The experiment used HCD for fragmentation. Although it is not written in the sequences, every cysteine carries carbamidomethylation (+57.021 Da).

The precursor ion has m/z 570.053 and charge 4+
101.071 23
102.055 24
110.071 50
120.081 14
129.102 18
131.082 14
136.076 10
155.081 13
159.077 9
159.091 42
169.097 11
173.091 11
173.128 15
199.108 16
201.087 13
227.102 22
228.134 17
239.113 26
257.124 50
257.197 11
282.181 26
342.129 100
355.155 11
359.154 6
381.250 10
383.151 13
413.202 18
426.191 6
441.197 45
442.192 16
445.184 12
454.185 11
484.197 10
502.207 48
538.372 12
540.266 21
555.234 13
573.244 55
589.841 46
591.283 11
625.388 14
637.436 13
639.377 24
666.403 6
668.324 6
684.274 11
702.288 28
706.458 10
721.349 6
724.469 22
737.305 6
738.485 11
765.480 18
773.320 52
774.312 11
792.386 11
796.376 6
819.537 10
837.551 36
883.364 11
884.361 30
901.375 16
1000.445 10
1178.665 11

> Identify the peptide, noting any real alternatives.
KKPALVSIPEDVVQAEAGGMHT
Estimated confidence: 0.99

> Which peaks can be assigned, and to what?
y2 +HT 257.12 | y4 +GM 445.18 | y5 +G 502.21 | y6 +A 573.24 | y7 +E 702.29 | y8 +A 773.32 | y9 +Q 901.38 | y10 +V 1000.45 | b2 +KK 257.20 | b2(2+) 129.10 | b5 +PAL 538.37 | b6 +V 637.44 | b7 +S 724.47 | b8 +I 837.55 | b11 +PED 1178.67 | b11(2+) 589.84 | b12(2+) +V 639.38 | y1-H2O 102.06 | y2-H2O 239.11 | y5-H2O 484.20 | y6-H2O 555.23 | y7-H2O 684.27 | y9-H2O 883.36 | y9-NH3 884.36 | y9-H2O(2+) 442.19 | b7-H2O 706.46 | b8-H2O 819.54 | int PA 169.10 | int AE-CO 173.09 | int PE-CO 199.11 | int AE 201.09 | int PE 227.10 | int VQ 228.13 | int PAL 282.18 | int PED 342.13 | int PALV 381.25 | int GGMH 383.15 | int PEDV 441.20 | int PEDVV 540.27 | int PEDVVQ 668.32 | Imm-Q 101.07 | Imm-H 110.07